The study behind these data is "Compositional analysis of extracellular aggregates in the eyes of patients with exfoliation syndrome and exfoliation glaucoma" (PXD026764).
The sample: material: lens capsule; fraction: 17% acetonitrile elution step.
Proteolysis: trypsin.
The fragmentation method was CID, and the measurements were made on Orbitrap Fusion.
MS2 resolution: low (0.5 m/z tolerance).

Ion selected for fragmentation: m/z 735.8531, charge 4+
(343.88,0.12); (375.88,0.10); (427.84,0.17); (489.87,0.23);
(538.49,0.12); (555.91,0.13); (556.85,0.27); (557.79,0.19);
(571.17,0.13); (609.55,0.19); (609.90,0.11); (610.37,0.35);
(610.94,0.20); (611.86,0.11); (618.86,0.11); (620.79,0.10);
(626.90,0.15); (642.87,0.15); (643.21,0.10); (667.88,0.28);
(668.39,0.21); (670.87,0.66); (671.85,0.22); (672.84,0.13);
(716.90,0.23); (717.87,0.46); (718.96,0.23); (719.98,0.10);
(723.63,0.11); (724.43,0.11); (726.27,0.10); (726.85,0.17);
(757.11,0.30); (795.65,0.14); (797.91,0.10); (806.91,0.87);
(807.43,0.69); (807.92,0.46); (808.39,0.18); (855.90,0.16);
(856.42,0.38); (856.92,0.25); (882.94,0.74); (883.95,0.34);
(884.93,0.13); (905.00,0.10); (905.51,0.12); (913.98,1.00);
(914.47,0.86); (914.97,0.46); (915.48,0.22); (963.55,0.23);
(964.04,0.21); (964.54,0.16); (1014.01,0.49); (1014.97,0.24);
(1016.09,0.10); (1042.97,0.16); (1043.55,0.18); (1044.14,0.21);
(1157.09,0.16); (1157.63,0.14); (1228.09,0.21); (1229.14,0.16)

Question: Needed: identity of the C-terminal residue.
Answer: K, that is, lysine.

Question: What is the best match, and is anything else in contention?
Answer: (tmt)-NPDDPDMVDVFMDHLDIDHNK(tmt) (near certain, 99%)

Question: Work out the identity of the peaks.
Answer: 375.88 is y1; 489.87 is y2; 626.90 is y3; 806.91 is y11++; 538.49 is y11+++; 856.92 is y12++; 913.98 is y13++; 963.55 is y14++; 757.11 is y17+++; 795.65 is y18+++; 343.88 is b1; 555.91 is b3; 670.87 is b4; 882.94 is b6; 1014.01 is b7; 1228.09 is b9; 1043.55 is b16++; 1157.09 is b18++; 609.90 is y13+++ or y3-NH3; 642.87 is y14+++ or a4; 671.85 is b4 isotope; 883.95 is b6 isotope; 1014.97 is b7 isotope; 1229.14 is b9 isotope

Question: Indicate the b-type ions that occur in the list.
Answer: b1, b3, b4, b6, b7, b9, b16 and b18.

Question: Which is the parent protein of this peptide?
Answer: Filaggrin (FLG, P20930), residues 47 to 67.

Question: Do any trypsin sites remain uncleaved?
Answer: None were missed.